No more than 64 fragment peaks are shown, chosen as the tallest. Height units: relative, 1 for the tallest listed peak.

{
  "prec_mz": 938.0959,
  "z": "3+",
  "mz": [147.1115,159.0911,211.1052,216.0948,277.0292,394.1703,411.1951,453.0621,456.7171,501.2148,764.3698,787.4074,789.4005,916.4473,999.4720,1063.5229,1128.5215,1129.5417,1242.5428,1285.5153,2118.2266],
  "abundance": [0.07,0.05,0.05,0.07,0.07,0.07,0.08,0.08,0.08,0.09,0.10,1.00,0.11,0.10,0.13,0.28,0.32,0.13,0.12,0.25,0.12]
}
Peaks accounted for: 1285.5153 y11, 501.2148 b4, 999.4720 b9, 1128.5215 b10, 764.3698 b14(2+), 411.1951 int(PANQ)
Proposed sequence: AYHEQLSVAEITNACFEPANQM(ox)VKC
Probability correct: 60%
Alternatives: n/a
Measured neutral mass: 2811.266 Da

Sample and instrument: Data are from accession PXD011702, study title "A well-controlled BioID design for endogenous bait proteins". The sample originates from Homo sapiens. Recorded for this sample: strain: HCT116; material: cells; treatment: doxorubicin and biotin; dose: doxorubicin 1 µM; biotin 50 µM; time: 24 h; medium: McCoy's 5A with dialyzed FBS; extract: streptavidin enrichment of biotinylated proteins. The sample was digested using trypsin. Instrument = Q Exactive. Peaks come from MaxQuant's processed lists, in which most multiply charged fragments are given as 1+.